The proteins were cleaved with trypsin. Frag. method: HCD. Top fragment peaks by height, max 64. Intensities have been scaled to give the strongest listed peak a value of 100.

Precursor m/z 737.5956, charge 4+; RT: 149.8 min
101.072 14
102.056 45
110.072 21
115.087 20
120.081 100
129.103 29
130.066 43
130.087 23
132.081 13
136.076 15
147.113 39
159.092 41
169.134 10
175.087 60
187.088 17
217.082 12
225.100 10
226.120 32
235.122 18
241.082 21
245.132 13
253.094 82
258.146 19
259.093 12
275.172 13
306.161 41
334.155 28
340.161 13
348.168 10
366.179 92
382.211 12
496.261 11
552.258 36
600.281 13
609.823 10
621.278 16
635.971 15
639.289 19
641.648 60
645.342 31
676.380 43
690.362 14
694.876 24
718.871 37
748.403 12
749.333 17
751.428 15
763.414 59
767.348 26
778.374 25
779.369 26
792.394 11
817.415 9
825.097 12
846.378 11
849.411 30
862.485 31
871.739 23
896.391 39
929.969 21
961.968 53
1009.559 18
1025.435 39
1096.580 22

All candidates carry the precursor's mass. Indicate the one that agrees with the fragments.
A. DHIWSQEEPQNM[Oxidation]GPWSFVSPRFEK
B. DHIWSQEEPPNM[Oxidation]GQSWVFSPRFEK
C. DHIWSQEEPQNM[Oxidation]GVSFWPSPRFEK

A
Looking at matched b and y ions, we get 20 for A, 14 for B and 17 for C.

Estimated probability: 99%
Explained peaks: 101.07 (imm(Q)); 102.06 (imm(E)); 110.07 (imm(H)); 120.08 (imm(F)); 129.10 (y1-H2O); 130.09 (y1-NH3); 147.11 (y1); 159.09 (imm(W)); 225.10 (a2); 226.12 (int. PQ); 241.08 (int. EE-H2O); 253.09 (b2); 258.15 (y2-H2O); 259.09 (int. EE); 340.16 (int. PQN); 348.17 (b3-H2O); 366.18 (b3); 382.21 (y6++); 552.26 (b4); 621.28 (b5-H2O); 639.29 (b5); 641.65 (y16+++); 676.38 (y5); 690.36 (y11++); 718.87 (y12++); 749.33 (b6-H2O); 763.41 (y6); 767.35 (b6); 792.39 (y13++); 817.42 (y14-CH4SO++); 849.41 (y14++); 862.49 (y7); 896.39 (b7); 929.97 (y16-CH4SO++); 961.97 (y16++); 1009.56 (y8); 1025.44 (b8); 1096.58 (y9)